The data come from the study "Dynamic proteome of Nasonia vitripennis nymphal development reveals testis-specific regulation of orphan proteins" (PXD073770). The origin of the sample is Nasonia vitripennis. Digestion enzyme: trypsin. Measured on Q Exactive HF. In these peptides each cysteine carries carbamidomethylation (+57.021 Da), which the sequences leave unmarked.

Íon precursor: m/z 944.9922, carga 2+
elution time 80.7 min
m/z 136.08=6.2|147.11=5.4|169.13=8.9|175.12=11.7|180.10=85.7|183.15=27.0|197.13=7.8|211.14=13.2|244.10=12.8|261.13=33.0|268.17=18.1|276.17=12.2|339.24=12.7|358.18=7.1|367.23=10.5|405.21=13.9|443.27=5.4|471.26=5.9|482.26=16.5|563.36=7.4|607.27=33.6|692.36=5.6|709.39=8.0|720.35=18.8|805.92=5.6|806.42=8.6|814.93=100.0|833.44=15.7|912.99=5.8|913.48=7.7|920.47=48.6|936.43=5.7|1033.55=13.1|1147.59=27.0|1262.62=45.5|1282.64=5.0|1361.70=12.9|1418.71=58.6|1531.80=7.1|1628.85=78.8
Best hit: LM[Oxidation]PLGVDNLSLISDETR
Conf.: near certain
Monoisotopic mass: 1887.9612 Da
Error: +4.6 ppm
Explained intensity: 81%
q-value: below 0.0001
Observed mass: 1887.970 Da
Order not fixed by the main ion series: L1-M2, S13-D14
Peak labels: y15++ = 814.93, y15 = 1628.85, y13 = 1418.71, y8 = 920.47, y11 = 1262.62, y5 = 607.27, b2 = 261.13, int. PL-CO = 183.15, y10 = 1147.59, y6 = 720.35, int. PLG = 268.17, int. PLGVD = 482.26, y7 = 833.44, y3 = 405.21, int. PL = 211.14, y9 = 1033.55, y12 = 1361.70, y2 = 276.17, y1 = 175.12, int. PLGV = 367.23, y15-H2O++ 13C = 806.42, b2-CH4SO = 197.13, prec-CH4SO++ 13C = 913.48, b6-CH4SO = 563.36, b3 = 358.18, y14 = 1531.80, b4 = 471.26, prec-CH4SO++ = 912.99, y15-H2O++ = 805.92